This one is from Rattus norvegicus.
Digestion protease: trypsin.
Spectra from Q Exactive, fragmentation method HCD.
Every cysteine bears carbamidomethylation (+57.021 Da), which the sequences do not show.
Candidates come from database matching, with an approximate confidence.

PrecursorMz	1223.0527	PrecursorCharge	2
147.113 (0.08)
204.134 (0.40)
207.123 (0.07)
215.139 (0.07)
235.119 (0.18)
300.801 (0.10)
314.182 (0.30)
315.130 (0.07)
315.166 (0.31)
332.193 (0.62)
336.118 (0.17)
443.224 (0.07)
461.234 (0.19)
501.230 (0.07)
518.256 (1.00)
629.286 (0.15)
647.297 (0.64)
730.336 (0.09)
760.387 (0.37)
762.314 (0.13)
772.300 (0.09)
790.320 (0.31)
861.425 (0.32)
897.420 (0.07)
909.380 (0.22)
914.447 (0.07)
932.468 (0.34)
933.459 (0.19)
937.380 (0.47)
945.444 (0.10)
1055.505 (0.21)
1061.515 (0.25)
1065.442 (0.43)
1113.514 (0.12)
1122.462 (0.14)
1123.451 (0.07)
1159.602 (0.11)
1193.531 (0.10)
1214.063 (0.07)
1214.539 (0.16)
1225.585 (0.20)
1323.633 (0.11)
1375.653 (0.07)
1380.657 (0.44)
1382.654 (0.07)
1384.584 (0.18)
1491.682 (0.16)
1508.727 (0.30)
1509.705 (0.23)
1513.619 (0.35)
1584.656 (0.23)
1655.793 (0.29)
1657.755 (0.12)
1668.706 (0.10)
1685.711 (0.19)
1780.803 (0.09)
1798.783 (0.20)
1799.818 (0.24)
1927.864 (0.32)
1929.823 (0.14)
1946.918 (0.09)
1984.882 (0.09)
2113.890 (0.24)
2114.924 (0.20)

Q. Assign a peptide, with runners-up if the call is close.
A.
1. GYDYGPHFQGVYEATLEGEQGK | 99%

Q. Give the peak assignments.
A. 147.113 -> y1 | 204.134 -> y2 | 207.123 -> internal PH-CO | 215.139 -> internal TL | 235.119 -> internal PH | 314.182 -> y3-H2O | 315.130 -> internal GEQ | 315.166 -> y3-NH3 | 332.193 -> y3 | 336.118 -> b3 | 443.224 -> y4-H2O | 461.234 -> y4 | 501.230 -> y5-NH3 | 518.256 -> y5 | 629.286 -> y6-H2O | 647.297 -> y6 | 760.387 -> y7 | 762.314 -> a7 | 772.300 -> b7-H2O | 790.320 -> b7 | 861.425 -> y8 | 914.447 -> y9-H2O | 932.468 -> y9 | 937.380 -> b8 | 945.444 -> y17 2+ | 1055.505 -> y19 2+ | 1061.515 -> y10 | 1065.442 -> b9 | 1122.462 -> b10 | 1214.063 -> p-H2O 2+ | 1214.539 -> p-NH3 2+ | 1323.633 -> y12 | 1380.657 -> y13 | 1384.584 -> b12 | 1491.682 -> y14-NH3 | 1508.727 -> y14 | 1513.619 -> b13 | 1584.656 -> b14 | 1655.793 -> y15 | 1668.706 -> b15-NH3 | 1685.711 -> b15 | 1780.803 -> b16-H2O | 1798.783 -> b16 | 1927.864 -> b17 | 1946.918 -> y18 | 1984.882 -> b18 | 2113.890 -> b19

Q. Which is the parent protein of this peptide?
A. Fatty acid synthase (Fasn, P12785), residues 999 to 1020.

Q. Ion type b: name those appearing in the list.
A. b3, b7, b8, b9, b10, b12, b13, b14, b15, b16, b17, b18 and b19.

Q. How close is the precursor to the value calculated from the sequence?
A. theoretical_mz=1223.0533; error=-0.5 ppm.

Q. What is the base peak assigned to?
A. For m/z 518.256, the assignment is y5: the last 5 residues (GEQGK), charge 1+.